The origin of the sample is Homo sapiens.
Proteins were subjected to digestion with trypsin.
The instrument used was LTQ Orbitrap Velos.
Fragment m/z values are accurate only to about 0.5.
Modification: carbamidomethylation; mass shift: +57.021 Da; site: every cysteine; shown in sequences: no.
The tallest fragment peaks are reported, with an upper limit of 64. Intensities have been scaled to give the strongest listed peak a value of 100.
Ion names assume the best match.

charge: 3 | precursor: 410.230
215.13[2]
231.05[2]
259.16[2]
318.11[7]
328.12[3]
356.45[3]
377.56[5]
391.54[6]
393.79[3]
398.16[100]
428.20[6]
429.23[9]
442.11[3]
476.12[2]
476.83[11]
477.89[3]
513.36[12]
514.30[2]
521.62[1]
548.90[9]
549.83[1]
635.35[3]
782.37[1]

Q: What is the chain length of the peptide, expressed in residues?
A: Peptide length = 9 residues.

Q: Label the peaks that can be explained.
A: 328.12: y2 | 429.23: y3 | 428.20: y6++ | 476.83: y7++ | 259.16: b2-H2O | 635.35: b5-H2O

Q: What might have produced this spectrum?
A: EFPK[Label:2H(4)]FFTFR[Label:13C(6)] - near certain, 99%

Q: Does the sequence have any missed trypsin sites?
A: It has none.